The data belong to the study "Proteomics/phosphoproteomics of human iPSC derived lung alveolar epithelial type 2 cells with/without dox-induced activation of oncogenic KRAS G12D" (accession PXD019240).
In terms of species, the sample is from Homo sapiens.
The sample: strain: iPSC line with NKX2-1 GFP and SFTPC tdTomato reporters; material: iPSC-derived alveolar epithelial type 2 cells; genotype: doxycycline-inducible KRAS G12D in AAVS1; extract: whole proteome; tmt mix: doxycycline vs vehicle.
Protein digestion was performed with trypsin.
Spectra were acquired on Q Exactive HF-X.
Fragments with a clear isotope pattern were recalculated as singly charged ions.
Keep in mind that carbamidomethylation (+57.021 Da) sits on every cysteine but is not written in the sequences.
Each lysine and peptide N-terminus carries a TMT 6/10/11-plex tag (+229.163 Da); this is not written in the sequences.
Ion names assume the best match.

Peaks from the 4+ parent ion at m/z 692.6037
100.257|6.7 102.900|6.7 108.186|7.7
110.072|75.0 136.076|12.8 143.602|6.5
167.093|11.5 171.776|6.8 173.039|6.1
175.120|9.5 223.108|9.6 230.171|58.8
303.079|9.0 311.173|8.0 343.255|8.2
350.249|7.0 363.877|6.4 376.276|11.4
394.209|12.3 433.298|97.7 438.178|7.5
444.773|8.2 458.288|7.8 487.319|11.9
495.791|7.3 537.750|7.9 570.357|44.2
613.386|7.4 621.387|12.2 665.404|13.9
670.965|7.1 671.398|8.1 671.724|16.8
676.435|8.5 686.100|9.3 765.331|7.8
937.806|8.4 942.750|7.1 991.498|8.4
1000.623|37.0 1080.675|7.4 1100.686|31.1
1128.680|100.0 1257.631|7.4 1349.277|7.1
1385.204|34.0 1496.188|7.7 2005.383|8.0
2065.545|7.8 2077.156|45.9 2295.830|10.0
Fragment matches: 376.28 is y1, 433.30 is y2, 570.36 is y3, 394.21 is y5²⁺, 537.75 is y8²⁺, 1000.62 is b5, 1128.68 is b6, 621.39 is b7²⁺, 1100.69 is a6, 110.07 is imm(H), 136.08 is imm(Y), 230.17 is intact tag
Match: EKGNIQLSYSDGDDCGHGK [0.90]
Modified residues: only the fixed ones | Calculated monoisotopic mass: 2766.3851 Da | Explained intensity: 56% | Bond coverage: 8 of 18 | Protein match: Cation-independent mannose-6-phosphate receptor (IGF2R, P11717) | Protein positions: 558-576 | Species: Homo sapiens | Precursor neutral mass: 2766.386 Da | Order taken from the database: E1-I5, S8-D11, G12-D14, C15-G16